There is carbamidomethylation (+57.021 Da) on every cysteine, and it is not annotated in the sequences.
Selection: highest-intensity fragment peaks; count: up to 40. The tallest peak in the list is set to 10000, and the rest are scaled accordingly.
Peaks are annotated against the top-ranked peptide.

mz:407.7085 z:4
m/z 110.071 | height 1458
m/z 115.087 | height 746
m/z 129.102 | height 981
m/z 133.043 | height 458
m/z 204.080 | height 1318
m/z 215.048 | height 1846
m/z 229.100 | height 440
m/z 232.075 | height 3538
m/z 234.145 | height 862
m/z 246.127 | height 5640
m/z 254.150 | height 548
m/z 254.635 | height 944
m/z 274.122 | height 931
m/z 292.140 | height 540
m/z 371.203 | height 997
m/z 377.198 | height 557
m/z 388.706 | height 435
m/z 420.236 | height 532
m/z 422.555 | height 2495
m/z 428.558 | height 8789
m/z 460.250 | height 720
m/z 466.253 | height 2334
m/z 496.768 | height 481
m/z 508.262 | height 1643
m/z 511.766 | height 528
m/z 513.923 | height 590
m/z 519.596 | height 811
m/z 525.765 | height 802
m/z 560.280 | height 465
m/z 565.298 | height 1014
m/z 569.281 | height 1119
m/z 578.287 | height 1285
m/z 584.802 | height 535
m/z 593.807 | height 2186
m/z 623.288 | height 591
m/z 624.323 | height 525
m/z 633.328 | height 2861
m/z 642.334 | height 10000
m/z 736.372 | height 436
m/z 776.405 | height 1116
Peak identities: [(234.145, "y2 +SK"), (371.203, "y3 +H"), (508.262, "y4 +H"), (254.635, "y4++"), (623.288, "y5 +D"), (736.372, "y6 +L"), (246.127, "y6+++"), (496.768, "y8++ +KQ"), (565.298, "y9++ +H"), (377.198, "y9+++"), (593.807, "y10++ +G"), (642.334, "y11++ +P"), (428.558, "y11+++"), (466.253, "y12+++ +L"), (519.596, "y13+++ +C"), (232.075, "b2 +AC"), (129.102, "y1-H2O"), (584.802, "y10-H2O++"), (633.328, "y11-H2O++"), (204.080, "a2"), (274.122, "int(CL)"), (292.140, "int(PGH)"), (420.236, "int(PGHK)"), (110.071, "immonium H"), (133.043, "immonium C(cam)")]
Suggested sequence: ACLPGHKQLDHHSK
Estimated probability: 99%
Modifications: only the fixed ones; Formula: C69H110N24O20S; Calculated mass: 1626.8049 Da; Error: +0.0 ppm; Matched intensity: 79%; Cleavages seen: 11 of 13

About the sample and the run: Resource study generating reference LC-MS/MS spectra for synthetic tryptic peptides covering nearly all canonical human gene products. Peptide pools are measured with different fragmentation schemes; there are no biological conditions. Sample details: run type: standard. For these spectra the fragmentation method was HCD. The sample consists of synthetic peptides.